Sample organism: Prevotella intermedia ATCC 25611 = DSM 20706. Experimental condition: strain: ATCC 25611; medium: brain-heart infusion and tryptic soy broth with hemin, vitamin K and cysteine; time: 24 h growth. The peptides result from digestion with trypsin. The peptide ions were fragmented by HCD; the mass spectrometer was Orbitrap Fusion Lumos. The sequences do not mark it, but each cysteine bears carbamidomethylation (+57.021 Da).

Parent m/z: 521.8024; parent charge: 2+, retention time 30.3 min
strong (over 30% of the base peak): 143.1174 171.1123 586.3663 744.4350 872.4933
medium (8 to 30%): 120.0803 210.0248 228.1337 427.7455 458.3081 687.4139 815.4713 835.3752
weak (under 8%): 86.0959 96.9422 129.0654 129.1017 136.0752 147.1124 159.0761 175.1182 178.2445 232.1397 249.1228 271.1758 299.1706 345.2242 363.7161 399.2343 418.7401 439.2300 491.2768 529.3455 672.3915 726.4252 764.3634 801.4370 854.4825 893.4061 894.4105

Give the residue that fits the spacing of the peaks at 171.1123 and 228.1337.
The interval measures 57.0214 and matches glycine (G), residue mass 57.0215.

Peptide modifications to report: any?
No, none.

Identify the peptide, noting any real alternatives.
AVGAGTGALIGR
Reliability: 0.99
Alternatives: none in contention

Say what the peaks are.
175.1182 → y1
232.1397 → y2
345.2242 → y3
458.3081 → y4
529.3455 → y5
586.3663 → y6
687.4139 → y7
744.4350 → y8
815.4713 → y9
872.4933 → y10
171.1123 → b2
228.1337 → b3
299.1706 → b4
726.4252 → y8-H2O
363.7161 → y8-H2O++
399.2343 → y9-H2O++
854.4825 → y10-H2O
427.7455 → y10-H2O++
439.2300 → b6-H2O
143.1174 → a2
271.1758 → a4
129.0654 → internal GA
159.0761 → internal GT
86.0959 → Imm-L/I

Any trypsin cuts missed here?
There are none.

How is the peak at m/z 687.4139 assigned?
At m/z 687.4139 the ion is y7, which denotes the last 7 residues (TGALIGR), charge 1+.

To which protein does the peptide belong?
OmpA-like domain-containing protein (CTM50_02690, A0A2D3NAQ1), residues 62 to 73 (other genes whose proteins hold it: 9).